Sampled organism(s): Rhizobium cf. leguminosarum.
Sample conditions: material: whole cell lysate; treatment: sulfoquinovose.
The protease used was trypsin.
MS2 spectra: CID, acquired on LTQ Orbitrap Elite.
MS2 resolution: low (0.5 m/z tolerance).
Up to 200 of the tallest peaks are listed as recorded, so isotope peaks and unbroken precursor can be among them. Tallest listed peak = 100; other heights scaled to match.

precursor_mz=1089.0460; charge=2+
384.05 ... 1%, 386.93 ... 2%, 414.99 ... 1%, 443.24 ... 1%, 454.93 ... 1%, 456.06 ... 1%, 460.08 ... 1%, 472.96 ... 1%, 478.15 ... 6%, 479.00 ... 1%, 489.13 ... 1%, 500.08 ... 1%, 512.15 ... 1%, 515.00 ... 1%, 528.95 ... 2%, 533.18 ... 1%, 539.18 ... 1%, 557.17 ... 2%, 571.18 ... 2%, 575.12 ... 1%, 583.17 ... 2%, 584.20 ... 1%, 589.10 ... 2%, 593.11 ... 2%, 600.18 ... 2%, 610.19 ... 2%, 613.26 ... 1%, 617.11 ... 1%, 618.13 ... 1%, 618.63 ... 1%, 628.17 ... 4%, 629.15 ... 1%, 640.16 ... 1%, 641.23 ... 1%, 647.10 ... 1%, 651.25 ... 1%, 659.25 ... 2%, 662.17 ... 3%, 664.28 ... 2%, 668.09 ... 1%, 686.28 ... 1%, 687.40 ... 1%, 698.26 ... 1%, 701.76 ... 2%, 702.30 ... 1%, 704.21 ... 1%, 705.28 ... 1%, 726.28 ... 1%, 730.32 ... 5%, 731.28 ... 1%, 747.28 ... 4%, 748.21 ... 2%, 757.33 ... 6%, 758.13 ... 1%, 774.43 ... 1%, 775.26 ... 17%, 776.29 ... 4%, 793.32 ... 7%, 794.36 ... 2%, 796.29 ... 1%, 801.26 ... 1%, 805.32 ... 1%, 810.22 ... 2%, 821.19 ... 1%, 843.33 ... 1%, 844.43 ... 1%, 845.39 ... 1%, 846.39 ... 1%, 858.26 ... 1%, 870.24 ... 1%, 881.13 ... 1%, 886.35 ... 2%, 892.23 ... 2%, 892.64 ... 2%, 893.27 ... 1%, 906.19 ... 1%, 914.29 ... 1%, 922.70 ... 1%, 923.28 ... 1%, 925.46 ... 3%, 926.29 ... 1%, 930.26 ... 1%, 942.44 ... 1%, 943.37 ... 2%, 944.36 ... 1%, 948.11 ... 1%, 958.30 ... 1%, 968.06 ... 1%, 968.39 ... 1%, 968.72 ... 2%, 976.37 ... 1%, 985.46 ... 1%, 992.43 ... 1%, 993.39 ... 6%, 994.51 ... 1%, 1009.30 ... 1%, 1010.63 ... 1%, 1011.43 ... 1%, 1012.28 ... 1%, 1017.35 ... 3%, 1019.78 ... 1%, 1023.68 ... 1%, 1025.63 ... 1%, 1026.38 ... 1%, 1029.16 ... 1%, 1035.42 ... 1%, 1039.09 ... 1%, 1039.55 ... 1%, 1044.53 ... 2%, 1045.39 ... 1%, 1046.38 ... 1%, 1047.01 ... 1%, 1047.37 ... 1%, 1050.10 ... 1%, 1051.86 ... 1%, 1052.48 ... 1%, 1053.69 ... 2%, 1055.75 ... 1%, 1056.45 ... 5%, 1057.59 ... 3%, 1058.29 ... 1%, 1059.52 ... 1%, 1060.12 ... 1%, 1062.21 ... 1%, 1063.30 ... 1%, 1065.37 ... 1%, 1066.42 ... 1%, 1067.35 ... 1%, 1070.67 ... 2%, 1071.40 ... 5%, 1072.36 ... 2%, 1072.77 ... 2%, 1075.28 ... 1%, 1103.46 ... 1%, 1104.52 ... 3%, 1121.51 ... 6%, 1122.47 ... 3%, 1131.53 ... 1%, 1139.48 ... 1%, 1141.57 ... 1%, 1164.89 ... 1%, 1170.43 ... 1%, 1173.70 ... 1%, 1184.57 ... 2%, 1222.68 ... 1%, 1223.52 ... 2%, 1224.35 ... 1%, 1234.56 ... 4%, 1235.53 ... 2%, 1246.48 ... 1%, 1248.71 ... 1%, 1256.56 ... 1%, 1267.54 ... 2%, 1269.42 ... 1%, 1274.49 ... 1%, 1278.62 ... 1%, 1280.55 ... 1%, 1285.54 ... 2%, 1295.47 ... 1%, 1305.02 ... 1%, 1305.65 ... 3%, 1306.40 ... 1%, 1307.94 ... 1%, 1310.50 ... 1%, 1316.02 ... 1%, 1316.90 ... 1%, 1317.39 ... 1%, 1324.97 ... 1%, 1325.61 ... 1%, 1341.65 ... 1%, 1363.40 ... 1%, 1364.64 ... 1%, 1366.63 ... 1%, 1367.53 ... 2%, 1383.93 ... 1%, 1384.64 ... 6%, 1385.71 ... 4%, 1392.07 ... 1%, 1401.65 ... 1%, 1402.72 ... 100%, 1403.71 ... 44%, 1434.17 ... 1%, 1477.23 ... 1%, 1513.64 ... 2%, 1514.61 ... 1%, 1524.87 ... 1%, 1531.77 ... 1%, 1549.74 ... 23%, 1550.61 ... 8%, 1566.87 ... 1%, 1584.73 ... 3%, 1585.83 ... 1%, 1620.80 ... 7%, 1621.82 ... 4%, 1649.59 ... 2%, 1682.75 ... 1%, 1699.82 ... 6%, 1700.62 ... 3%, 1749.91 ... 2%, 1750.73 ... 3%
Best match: LGAWEAFPALQTVEADPYAK
P(correct): 99%
Other contenders: n/a
Error: -3.0 ppm
Intensity explained: 59%
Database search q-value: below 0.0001
Neutral mass: 2176.077 Da
Order taken from the database: L1-E5, T12-V13, E14-A15, P17-K20
Peak labels: 478.15 y4, 479.00 y4 iso1, 557.17 b5, 600.18 a6, 610.19 b6-H2O, 628.17 b6, 629.15 b6 iso1, 747.28 a7, 757.33 b7-H2O, 775.26 b7 or y7-H2O, 793.32 y7, 794.36 y7 iso1, 925.46 b9-H2O, 926.29 b9-H2O iso1, 943.37 b9, 944.36 b9 iso1, 993.39 y9, 994.51 y9 iso1, 1056.45 b10, 1057.59 b10 iso1, 1104.52 y10-NH3, 1121.51 y10, 1122.47 y10 iso1, 1234.56 y11, 1235.53 y11 iso1, 1305.65 y12, 1402.72 y13, 1403.71 y13 iso1, 1549.74 y14, 1550.61 y14 iso1, 1584.73 b15, 1585.83 b15 iso1, 1620.80 y15, 1621.82 y15 iso1, 1699.82 b16, 1700.62 b16 iso1